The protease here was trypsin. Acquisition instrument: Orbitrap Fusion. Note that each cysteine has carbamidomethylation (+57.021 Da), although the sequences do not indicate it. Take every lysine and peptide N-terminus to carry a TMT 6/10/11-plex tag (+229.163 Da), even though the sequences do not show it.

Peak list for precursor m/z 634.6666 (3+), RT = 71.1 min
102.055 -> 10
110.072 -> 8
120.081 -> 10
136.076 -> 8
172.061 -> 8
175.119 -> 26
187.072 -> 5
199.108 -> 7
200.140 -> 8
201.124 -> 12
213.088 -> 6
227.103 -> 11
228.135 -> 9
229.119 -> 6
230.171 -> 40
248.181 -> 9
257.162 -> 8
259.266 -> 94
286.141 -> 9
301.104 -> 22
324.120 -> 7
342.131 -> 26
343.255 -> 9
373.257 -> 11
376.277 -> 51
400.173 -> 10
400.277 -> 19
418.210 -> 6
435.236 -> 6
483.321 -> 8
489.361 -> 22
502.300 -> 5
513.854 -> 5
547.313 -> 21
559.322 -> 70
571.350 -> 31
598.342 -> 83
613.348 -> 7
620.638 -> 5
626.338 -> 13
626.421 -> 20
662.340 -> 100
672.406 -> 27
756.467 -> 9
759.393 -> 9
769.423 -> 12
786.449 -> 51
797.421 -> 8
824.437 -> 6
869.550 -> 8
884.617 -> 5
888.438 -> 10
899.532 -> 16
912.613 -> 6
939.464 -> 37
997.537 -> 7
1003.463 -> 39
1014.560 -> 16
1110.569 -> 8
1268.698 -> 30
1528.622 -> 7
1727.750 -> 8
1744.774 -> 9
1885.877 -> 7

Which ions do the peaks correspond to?
175.12 → y1+ +R
373.26 → y3+ +VV
502.30 → y4+ +E
559.32 → y5+ +G
672.41 → y6+ +I
786.45 → y7+ +N
899.53 → y8+ +I
1014.56 → y9+ +D
343.26 → b1+ +L
400.28 → b2+ +G
547.31 → b3+ +M(+15.99)
662.34 → b4+ +D
759.39 → b5+ +P
888.44 → b6+ +E
1003.46 → b7+ +D
257.16 → y2-NH3+
769.42 → y7-NH3+
997.54 → y9-NH3+
598.34 → b4-CH4SO+
824.44 → b6-CH4SO+
939.46 → b7-CH4SO+
286.14 → internal GEV
324.12 → internal DPE-H2O
342.13 → internal DPE
102.06 → imm. E
230.17 → whole tag

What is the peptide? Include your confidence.
LGM(+15.99)DPEDINIGEVVR
Confidence: 99%
Other possibilities: -

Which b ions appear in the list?
b1, b2, b3, b4, b5, b6 and b7.